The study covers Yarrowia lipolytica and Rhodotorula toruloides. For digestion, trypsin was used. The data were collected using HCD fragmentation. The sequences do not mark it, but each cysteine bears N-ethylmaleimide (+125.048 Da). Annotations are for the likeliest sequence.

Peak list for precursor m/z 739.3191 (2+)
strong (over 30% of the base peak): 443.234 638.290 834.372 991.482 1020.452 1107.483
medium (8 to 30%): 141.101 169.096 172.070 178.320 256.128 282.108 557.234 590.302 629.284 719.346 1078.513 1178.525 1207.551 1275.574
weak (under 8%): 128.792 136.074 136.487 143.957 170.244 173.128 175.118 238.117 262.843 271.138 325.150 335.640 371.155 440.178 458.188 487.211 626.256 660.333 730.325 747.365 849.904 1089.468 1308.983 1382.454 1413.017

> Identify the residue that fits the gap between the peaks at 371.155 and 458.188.
Here the gap is 87.033, a match for serine (S) with its residue mass of 87.032.

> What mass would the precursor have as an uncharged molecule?
First m/z − 1.00728, then × 2: 1476.624 Da.

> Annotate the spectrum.
175.118 (y(1) +R), 443.234 (y(4) +PNG), 590.302 (y(5) +F), 719.346 (y(6) +E), 834.372 (y(7) +D), 1020.452 (y(8) +W), 1107.483 (y(9) +S), 1178.525 (y(10) +A), 1275.574 (y(11) +P), 638.290 (y(11)^2+), 371.155 (b(4)), 458.188 (b(5) +S), 1089.468 (y(9)-H2O), 629.284 (y(11)-H2O^2+), 282.108 (b(3)-H2O), 440.178 (b(5)-H2O), 626.256 (b(6)-H2O), 141.101 (PA-CO internal), 169.096 (PA internal), 238.117 (SPA-H2O internal), 256.128 (SPA internal), 557.234 (PASWD internal)

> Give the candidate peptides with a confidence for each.
DSPASWDEFPNGR
Match confidence: very strong
Apparently also in the isolation window: GNVESPFSGIEGER (2+), giving 172.070 (b(2)), 271.138 (b(3)), 487.211 (b(5)), 660.333 (y(6)), 747.365 (y(7)), 991.482 (y(9)), 1078.513 (y(10)), 1207.551 (y(11))